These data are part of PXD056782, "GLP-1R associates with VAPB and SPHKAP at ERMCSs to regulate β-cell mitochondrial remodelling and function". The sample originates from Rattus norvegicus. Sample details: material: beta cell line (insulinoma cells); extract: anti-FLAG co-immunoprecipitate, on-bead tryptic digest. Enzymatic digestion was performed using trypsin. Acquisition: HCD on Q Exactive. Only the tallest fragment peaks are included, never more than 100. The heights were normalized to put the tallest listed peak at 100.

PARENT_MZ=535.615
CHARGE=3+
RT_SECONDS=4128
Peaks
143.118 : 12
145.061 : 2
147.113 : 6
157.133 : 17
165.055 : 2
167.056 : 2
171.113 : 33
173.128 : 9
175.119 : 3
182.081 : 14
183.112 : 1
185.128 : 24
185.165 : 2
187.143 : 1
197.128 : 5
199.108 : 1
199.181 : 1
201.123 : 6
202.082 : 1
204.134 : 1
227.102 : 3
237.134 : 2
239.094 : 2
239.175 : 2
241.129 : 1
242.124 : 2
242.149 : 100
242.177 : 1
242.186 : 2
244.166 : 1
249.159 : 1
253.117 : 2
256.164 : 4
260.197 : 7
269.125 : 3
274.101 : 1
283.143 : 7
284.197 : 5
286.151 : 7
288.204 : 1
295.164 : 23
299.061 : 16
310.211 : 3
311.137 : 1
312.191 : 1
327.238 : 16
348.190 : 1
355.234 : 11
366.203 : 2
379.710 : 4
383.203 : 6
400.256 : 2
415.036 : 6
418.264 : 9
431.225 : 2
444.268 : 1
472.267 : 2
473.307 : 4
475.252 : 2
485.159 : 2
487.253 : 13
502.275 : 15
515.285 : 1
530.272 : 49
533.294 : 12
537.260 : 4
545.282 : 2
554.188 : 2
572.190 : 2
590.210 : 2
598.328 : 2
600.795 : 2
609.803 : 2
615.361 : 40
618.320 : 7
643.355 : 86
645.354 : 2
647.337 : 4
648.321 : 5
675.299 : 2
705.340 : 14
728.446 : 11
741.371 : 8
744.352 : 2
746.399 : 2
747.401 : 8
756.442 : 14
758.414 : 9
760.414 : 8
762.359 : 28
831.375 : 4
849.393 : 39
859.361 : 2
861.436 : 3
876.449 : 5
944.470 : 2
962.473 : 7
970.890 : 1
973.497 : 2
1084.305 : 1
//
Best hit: REPFLLSGGDDGTLK
How sure: 99%
Other contenders: none found
Modifications: none | Chemical formula: C70H113N19O24 | Calculated mass: 1603.8206 Da | Matched intensity: 47% | Backbone bonds with an ion: 12 of 14 | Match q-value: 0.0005 | Residues the ladder does not order: R1-E2, G12-T13
Peak assignments: 147.113 is y1; 260.197 is y2; 418.264 is y4; 533.294 is y5; 648.321 is y6; 705.340 is y7; 762.359 is y8; 849.393 is y9; 962.473 is y10; 286.151 is b2; 383.203 is b3; 530.272 is b4; 643.355 is b5; 756.442 is b6; 242.186 is y2-H2O; 400.256 is y4-H2O; 201.123 is y4-NH3(2+); 515.285 is y5-H2O; 744.352 is y8-H2O; 831.375 is y9-H2O; 944.470 is y10-H2O; 269.125 is b2-NH3; 502.275 is a4; 615.361 is a5; 728.446 is a6; 202.082 is SGG internal; 274.101 is DGT internal; 487.253 is EPFL internal